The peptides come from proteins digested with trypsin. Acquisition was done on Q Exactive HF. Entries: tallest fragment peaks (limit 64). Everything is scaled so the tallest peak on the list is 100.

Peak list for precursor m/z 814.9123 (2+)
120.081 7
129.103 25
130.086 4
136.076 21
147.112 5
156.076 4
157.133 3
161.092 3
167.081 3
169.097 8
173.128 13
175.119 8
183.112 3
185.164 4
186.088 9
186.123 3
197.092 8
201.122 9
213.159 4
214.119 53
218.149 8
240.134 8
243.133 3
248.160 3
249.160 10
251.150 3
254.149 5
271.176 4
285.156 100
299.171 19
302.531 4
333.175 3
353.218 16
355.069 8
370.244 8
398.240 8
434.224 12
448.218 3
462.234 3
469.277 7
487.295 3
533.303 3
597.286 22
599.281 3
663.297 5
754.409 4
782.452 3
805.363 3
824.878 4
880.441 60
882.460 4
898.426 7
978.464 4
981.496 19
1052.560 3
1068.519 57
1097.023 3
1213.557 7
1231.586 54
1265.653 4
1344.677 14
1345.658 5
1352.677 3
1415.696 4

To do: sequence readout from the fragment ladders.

The precursor has m/z 814.9123 and charge 2+, which gives a neutral mass of 1627.810 Da.

From the C-terminus, the y series, with water plus one proton (19.018) as its origin:
y1 147.112: +128.094 = K
y2 218.149: +71.037 = A
y3 333.175: +115.026 = D
y4 434.224: +101.049 = T
y5 597.286: +163.062 = Y
y 981.496: +384.210 = an unresolved gap
y 1068.519: +87.023 = S
y 1231.586: +163.067 = Y
y 1344.677: +113.091 = L/I
y 1415.696: +71.019 = A
How far from the last y ion to MH+? 213.12 = a gap that could be G + R, or N + V

b-ion series, N-terminus onward, starting at 1.007 (a proton):
b2 214.119: +213.112 = a gap that could be G + R, or N + V
b3 285.156: +71.037 = A
b4 398.240: +113.084 = L/I

The steps fix [gap 213.112]ALYS[gap 384.210]YTDAK, where a mass stands for residues that they leave open. Leu and Ile weigh the same, so both are written L.

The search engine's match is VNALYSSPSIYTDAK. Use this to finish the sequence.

VN weighs 213.111, for the gap of 213.112.
SPSI weighs 384.201, for the gap of 384.210.
Its calculated mass is 1627.809 Da, and the precursor gives 1627.810.

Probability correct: 99%
Explained peaks: y1-H2O+ (129.103); y1-NH3+ (130.086); Imm-Y (136.076); y1+ (147.112); int NA (186.088); a2+ (186.123); b2-NH3+ (197.092); y2-NH3+ (201.122); b2+ (214.119); y2+ (218.149); b3+ (285.156); int NAL (299.171); y3+ (333.175); a4+ (370.244); b4+ (398.240); y4+ (434.224); int NALY (462.234); y5+ (597.286); y9+ (981.496); y10+ (1068.519); y11+ (1231.586); y12+ (1344.677); y13+ (1415.696)